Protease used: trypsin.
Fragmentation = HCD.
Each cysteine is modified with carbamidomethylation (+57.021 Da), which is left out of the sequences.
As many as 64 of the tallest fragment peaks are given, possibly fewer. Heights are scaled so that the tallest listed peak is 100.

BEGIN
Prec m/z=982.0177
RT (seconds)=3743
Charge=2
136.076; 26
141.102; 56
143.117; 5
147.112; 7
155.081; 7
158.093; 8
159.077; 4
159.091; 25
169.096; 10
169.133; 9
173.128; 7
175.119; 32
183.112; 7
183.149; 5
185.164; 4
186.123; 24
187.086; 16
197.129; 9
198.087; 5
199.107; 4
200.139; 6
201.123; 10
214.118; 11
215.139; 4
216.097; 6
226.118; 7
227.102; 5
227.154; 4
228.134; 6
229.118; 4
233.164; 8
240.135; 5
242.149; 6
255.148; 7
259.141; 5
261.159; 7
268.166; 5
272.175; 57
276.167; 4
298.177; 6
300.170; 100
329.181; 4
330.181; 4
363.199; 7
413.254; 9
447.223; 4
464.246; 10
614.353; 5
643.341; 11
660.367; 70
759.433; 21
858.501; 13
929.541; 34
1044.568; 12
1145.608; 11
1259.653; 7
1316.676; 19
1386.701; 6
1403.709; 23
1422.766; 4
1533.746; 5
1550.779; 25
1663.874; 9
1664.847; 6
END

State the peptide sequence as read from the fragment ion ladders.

The precursor at m/z 982.0177, charge 2+, has a neutral mass of 1962.021 Da.

The y series goes from the C-terminus, and its starting value is water plus a proton (19.018):
y1 175.119: +156.101 = R
y2 276.167: +101.048 = T
y3 363.199: +87.032 = S
y4 464.246: +101.047 = T
y6 660.367: +196.121 = possibly P + V (order not shown)
y7 759.433: +99.066 = V
y8 858.501: +99.068 = V
y9 929.541: +71.040 = A
y10 1044.568: +115.027 = D
y11 1145.608: +101.040 = T
y12 1259.653: +114.045 = N
y13 1316.676: +57.023 = G
y14 1403.709: +87.033 = S
y15 1550.779: +147.070 = F
y16 1663.874: +113.095 = L/I
From the last y ion up to MH+: 299.15 = possibly L/I + W (order not shown)

The b series is read from the N-terminus and starts from a proton (1.007):
b2 300.170: +299.163 = possibly L/I + W (order not shown)
b3 413.254: +113.084 = L/I

These steps get as far as <299.163>LFSGNTDAVV<196.121>TSTR, leaving the gaps open. Each L may be isoleucine.

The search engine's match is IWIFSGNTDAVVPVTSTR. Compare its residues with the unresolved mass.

IW accounts for the 299.163 gap (calc. 299.163).
PV accounts for the 196.121 gap (calc. 196.121).
Calculated mass 1962.021 Da; observed 1962.021 Da.

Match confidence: 99%
Fragment matches: [(158.093, "y1-NH3"), (159.091, "immonium W"), (169.133, "int. VP-CO"), (173.128, "int. VT-CO"), (175.119, "y1"), (183.112, "int. VT-H2O"), (197.129, "int. VP"), (198.087, "int. NT-H2O"), (201.123, "int. VT"), (216.097, "int. NT"), (233.164, "int. IF-CO"), (259.141, "y2-NH3"), (261.159, "int. IF"), (272.175, "a2"), (276.167, "y2"), (298.177, "int. PVT"), (300.170, "b2"), (363.199, "y3"), (413.254, "b3"), (447.223, "y4-NH3"), (464.246, "y4"), (643.341, "y6-NH3"), (660.367, "y6"), (759.433, "y7"), (858.501, "y8"), (929.541, "y9"), (1044.568, "y10"), (1145.608, "y11"), (1259.653, "y12"), (1316.676, "y13"), (1386.701, "y14-NH3"), (1403.709, "y14"), (1533.746, "y15-NH3"), (1550.779, "y15"), (1663.874, "y16")]